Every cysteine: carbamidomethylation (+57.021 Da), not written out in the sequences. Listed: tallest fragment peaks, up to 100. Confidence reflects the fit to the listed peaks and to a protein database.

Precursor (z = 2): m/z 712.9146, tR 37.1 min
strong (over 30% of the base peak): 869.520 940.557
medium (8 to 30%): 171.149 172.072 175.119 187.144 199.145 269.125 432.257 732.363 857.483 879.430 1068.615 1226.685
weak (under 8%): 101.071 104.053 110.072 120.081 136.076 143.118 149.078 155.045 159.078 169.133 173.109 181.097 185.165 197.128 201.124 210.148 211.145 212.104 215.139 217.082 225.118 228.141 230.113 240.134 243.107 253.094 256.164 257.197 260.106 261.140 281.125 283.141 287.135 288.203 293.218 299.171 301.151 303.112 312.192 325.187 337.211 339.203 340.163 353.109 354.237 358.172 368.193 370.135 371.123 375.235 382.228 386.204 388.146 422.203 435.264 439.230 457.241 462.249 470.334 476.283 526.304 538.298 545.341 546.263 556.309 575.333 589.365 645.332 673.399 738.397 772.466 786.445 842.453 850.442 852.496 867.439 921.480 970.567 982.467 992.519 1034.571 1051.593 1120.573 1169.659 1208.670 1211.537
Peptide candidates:
1. VVGTQAPVQLGSLR | 99%
Mods: none; Molecular formula: C62H109N19O19; Error: -0.0 ppm; Intensity explained: 58%; Cleavages seen: 12 of 13; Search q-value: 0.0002; Precursor neutral mass: 1423.815 Da; Residues whose order the peaks leave open: none
Marked peaks:
ion	m/z
imm Q	101.071
internal-GT	159.078
internal-PV-CO	169.133
a2	171.149
y1	175.119
internal-PV	197.128
b2	199.145
internal-SL	201.124
internal-TQ-H2O	212.104
internal-TQ	230.113
b3	256.164
internal-GTQ-H2O	269.125
internal-TQA-H2O	283.141
internal-GTQ	287.135
y2	288.203
internal-QLG	299.171
internal-TQA	301.151
internal-PVQ	325.187
b4-H2O	339.203
internal-GTQA	358.172
y3	375.235
internal-VGTQ	386.204
y4	432.257
y8(2+)	435.264
b6-H2O	538.298
y5	545.341
b6	556.309
y6	673.399
y7	772.466
y8-NH3	852.496
y8	869.520
y9	940.557
y10-NH3	1051.593
y10	1068.615
y11	1169.659
y12-H2O	1208.670
y12	1226.685
Probably co-isolated: GNDTIANM[+15.9949]ITSIR [z=2] - b2 172.072, b4 388.146, y4 476.283, y5 589.365, y7 850.442, y8 921.480, y9 1034.571

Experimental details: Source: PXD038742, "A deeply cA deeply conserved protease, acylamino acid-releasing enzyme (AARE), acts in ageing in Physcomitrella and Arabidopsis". The study examines the role of acylamino acid-releasing enzymes (AARE), proteases acting on oxidized proteins, in plant ageing in the moss Physcomitrella and in Arabidopsis. Proteomics here covers immunoprecipitations of Citrine-tagged PpAARE isoforms from Physcomitrella protonema to identify the tagged protein and its interaction partners, including other AARE isoforms. Experimental condition: organism: Physcomitrella patens. Protein digestion was performed with trypsin. Acquisition instrument: Q Exactive.